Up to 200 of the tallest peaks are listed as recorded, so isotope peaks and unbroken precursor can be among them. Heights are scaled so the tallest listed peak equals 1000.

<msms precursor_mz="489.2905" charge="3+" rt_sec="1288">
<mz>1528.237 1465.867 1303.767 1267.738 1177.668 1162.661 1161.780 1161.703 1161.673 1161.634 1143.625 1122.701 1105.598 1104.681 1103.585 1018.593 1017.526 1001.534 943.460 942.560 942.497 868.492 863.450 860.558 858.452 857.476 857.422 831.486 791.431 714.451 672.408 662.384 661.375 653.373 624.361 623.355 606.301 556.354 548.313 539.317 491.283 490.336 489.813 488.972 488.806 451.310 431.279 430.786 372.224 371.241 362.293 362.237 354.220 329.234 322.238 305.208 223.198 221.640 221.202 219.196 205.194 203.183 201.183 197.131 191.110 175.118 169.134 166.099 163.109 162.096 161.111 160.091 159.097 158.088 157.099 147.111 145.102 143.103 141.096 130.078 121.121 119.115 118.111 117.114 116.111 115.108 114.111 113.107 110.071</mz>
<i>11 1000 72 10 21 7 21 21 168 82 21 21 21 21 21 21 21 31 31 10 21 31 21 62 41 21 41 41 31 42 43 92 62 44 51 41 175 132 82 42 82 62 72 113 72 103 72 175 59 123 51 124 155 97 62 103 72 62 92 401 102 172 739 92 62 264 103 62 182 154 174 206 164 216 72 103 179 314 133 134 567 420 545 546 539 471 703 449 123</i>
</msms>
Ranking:
* [iTRAQ8plex]-GEDGK[iTRAQ8plex]PVR, probability 0.90
Precursor error: -0.9 ppm | Matched intensity: 51% | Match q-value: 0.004 | Source protein: Inverted formin-2 (INF2, Q27J81) | Location: 954-961 | Observed mass: 1464.850 Da | Order not shown by the fragments: G4-K5, P6-V7
Peak labels:
  175.12 y1 +R
  371.24 y3 +PV
  860.56 y5 +GK[iTRAQ8plex]
  430.79 y5++
  362.24 b1 +[iTRAQ8plex]-G
  491.28 b2 +E
  606.30 b3 +D
  548.31 b5++ +GK[iTRAQ8plex]
  354.22 y3-NH3
  539.32 b5-H2O++
  1465.87 parent
  113.11 tag reporter
  114.11 tag reporter
  115.11 tag reporter
  116.11 tag reporter
  117.11 tag reporter
  118.11 tag reporter
  119.12 tag reporter
  121.12 tag reporter

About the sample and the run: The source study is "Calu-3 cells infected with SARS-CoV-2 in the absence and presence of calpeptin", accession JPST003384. Sample origin: Homo sapiens. Sample conditions: strain: Calu-3; material: cells. The proteins underwent trypsin digestion. Measurements were performed with TripleTOF 5600 as the instrument.